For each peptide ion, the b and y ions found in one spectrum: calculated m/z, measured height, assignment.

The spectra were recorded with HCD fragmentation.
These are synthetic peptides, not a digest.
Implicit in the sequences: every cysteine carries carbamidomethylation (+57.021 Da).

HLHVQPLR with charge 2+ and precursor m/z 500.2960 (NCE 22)
175.12 8 y1+
251.15 72 b2+
375.22 18 y6++
385.26 7 y3+
388.21 7 b3+
431.77 17 y7++
487.28 8 b4+
513.31 11 y4+
612.38 18 y5+
615.34 3 b5+
749.44 100 y6+
825.47 3 b7+
862.53 7 y7+

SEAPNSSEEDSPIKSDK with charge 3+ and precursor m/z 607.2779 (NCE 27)
147.11 2 y1+
217.08 54 b2+
288.12 21 b3+
344.21 2 y6++
349.17 2 y3+
387.72 3 y7++
445.23 1 y8++
477.27 1 y4+
509.76 1 y9++
574.28 1 y10++
617.79 3 y11++
661.31 5 y12++
687.40 2 y6+
718.33 8 y13++
766.86 100 y14++
774.44 3 y7+
802.38 73 y15++
866.90 2 y16++
889.46 1 y8+
1018.51 1 y9+
1147.55 1 y10+
1234.58 1 y11+
1321.61 1 y12+

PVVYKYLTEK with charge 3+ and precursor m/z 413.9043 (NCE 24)
147.11 16 y1+
197.13 43 b2+
245.65 1 y4++
276.16 6 y2+
294.18 5 b5++
296.20 31 b3+
327.18 13 y5++
375.71 12 b6++
377.20 35 y3+
391.23 12 y6++
432.25 7 b7++
459.26 13 b4+
472.76 29 y7++
482.78 2 b8++
490.29 44 y4+
522.29 100 y8++
547.30 3 b9++
571.83 61 y9++
587.36 9 b5+
653.35 56 y5+
750.42 2 b6+
781.45 25 y6+
944.51 21 y7+
964.55 1 b8+
1043.58 2 y8+

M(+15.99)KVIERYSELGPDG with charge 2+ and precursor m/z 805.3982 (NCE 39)
191.07 8 y2+
276.14 33 b2+
288.12 100 y3+
345.14 39 y4+
375.21 27 b3+
458.22 4 y5+
661.84 3 b11++
773.43 3 b6+
993.46 11 y9+
1023.53 2 b8+
1122.51 16 y10+
1152.57 13 b9+
1235.59 42 y11+
1265.66 4 b10+
1322.68 7 b11+
1334.66 34 y12+
1462.75 3 y13+

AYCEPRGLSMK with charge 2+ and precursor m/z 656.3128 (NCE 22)
147.11 36 y1+
235.11 20 b2+
278.15 20 y2+
365.19 18 y3+
394.73 7 y7++
395.14 25 b3+
524.18 27 b4+
539.26 100 y9++
620.79 42 y10++
777.33 6 b6+
788.44 73 y7+
917.49 30 y8+
947.44 17 b8+
1034.47 16 b9+
1077.52 43 y9+
1165.51 55 b10+

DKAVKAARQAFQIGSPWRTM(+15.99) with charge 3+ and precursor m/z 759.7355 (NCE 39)
166.05 28 y1+
212.10 7 y3++
244.13 71 b2+
267.10 11 y2+
315.17 100 b3+
353.67 17 y5++
414.23 29 b4+
420.76 5 b8++
484.79 5 b9++
520.30 10 b10++
593.84 10 b11++
609.28 11 y4+
657.87 17 b12++
706.33 32 y5+
742.92 6 b14++
793.37 8 y6+
832.92 9 y14++
850.39 45 y7+
868.44 31 y15++
932.49 34 y16++
963.47 19 y8+
982.02 20 y17++
1017.54 23 y18++
1039.60 7 b10+
1186.67 9 b11+

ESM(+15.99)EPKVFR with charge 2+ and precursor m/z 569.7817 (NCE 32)
175.12 10 y1+
217.08 3 b2+
275.18 1 y4++
322.19 15 y2+
323.71 21 y5++
364.12 7 b3+
388.23 1 y6++
421.26 13 y3+
461.74 12 y7++
493.16 1 b4+
505.26 18 y8++
549.35 8 y4+
646.40 100 y5+
718.31 1 b6+
775.45 20 y6+
817.38 1 b7+
922.48 4 y7+
964.44 1 b8+
1009.51 1 y8+

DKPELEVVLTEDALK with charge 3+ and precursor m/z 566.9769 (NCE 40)
147.11 37 y1+
244.13 13 b2+
260.20 26 y2+
331.23 29 y3+
356.68 4 b6++
406.21 25 b7++
446.26 32 y4+
470.22 22 b4+
575.30 32 y5+
583.31 16 b5+
676.35 100 y6+
712.35 58 b6+
789.44 80 y7+
811.42 59 b7+
888.50 24 y8+
910.49 12 b8+

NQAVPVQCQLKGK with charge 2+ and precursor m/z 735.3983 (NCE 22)
204.13 4 y2+
243.11 20 b2+
314.15 44 b3+
332.23 2 y3+
413.21 43 b4+
445.31 1 y4+
529.29 3 y9++
578.83 2 y10++
609.34 1 b6+
614.35 5 y11++
662.35 1 b12++
678.38 2 y12++
733.40 2 y6+
737.39 1 b7+
861.46 2 y7+
1057.58 100 y9+
1138.57 1 b10+
1156.65 9 y10+
1227.69 9 y11+
1266.66 2 b11+

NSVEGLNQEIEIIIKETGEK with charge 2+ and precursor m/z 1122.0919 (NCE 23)
301.15 17 b3+
333.18 19 y3+
430.19 16 b4+
434.22 21 y4+
563.27 23 y5+
691.36 67 y6+
804.45 25 y7+
907.50 100 y16++
917.53 66 y8+
971.44 16 b9+
972.02 90 y17++
1021.55 70 y18++
1049.04 22 b19++
1159.66 19 y10+
1272.74 20 y11+
1401.78 18 y12+
1439.74 21 b13+
1643.89 15 y14+

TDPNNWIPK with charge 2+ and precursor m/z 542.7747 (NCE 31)
147.11 8 y1+
217.08 17 b2+
244.17 21 y2+
272.17 1 y4++
329.19 1 y5++
357.25 1 y3+
434.74 100 y7++
492.25 2 y8++
657.37 3 y5+
771.41 5 y6+
841.38 3 b7+
868.47 27 y7+